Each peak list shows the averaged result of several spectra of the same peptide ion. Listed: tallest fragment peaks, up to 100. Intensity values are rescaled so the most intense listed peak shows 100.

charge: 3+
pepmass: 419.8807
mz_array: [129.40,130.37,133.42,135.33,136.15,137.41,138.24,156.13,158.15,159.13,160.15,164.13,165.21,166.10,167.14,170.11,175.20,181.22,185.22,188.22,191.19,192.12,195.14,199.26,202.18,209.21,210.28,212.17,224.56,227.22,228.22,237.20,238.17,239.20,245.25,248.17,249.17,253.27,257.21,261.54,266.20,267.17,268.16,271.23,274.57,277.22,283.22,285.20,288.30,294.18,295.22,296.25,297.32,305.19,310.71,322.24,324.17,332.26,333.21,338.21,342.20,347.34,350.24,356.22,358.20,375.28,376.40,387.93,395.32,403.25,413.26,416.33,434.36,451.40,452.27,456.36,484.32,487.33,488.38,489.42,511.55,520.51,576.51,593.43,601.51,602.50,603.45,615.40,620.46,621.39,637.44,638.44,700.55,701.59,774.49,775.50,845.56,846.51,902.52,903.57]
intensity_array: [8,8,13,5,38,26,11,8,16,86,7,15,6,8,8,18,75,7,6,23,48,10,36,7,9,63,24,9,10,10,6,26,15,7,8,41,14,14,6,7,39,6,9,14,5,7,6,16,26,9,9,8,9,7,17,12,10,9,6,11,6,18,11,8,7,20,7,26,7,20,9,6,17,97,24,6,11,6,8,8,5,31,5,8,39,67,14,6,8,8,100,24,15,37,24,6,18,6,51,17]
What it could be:
  AFHGAHWYLR (confidence 99%)
Molecular formula: C61H80N18O12 | Theoretical neutral mass: 1256.6203 Da | Intensity explained: 43% | Order taken from the database: A1-F2
Explained peaks: [(136.15, "Y immonium"), (158.15, "y1-NH3"), (159.13, "W immonium"), (175.20, "y1"), (191.19, "a2"), (271.23, "y2-NH3"), (288.30, "y2"), (338.21, "b3-H2O"), (356.22, "b3"), (387.93, "y5++"), (413.26, "b4"), (434.36, "y3-NH3"), (451.40, "y3"), (452.27, "y3 isotope"), (484.32, "b5"), (520.51, "y8++"), (637.44, "y4"), (638.44, "y4 isotope"), (774.49, "y5"), (775.50, "y5 isotope"), (845.56, "y6"), (846.51, "y6 isotope"), (902.52, "y7"), (903.57, "y7 isotope")]

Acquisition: Derived from Zea mays. Fragmentation was done with HCD. Low-resolution MS/MS; allow 0.5 m/z on fragment masses.